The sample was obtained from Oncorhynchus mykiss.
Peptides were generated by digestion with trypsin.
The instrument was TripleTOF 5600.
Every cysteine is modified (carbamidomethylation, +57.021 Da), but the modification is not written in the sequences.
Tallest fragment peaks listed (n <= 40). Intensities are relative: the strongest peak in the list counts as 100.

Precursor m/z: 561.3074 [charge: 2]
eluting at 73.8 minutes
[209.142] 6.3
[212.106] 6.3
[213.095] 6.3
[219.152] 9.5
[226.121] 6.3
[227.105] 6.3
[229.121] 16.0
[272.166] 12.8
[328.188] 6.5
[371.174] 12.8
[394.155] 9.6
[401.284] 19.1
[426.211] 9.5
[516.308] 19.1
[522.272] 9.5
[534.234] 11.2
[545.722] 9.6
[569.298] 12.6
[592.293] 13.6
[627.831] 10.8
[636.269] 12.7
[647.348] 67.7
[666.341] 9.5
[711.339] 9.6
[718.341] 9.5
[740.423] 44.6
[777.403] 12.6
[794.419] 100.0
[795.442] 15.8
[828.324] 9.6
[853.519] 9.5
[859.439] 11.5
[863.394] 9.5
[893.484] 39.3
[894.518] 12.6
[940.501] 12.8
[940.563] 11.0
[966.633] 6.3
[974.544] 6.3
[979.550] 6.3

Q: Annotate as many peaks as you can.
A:
y3 +LLR	401.284
y4 +D	516.308
y5 +M	647.348
y6 +F	794.419
y7 +V	893.484
b2 +EV	229.121
b3 +V	328.188
y6-NH3	777.403
y8-H2O	974.544

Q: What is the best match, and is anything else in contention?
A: {"EVVFMDLLR": "99%"}

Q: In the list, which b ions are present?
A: b2 and b3.

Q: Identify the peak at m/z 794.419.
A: The ion y6 accounts for m/z 794.419: the last 6 residues (FMDLLR), charge 1+.

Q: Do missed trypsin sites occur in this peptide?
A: No, none.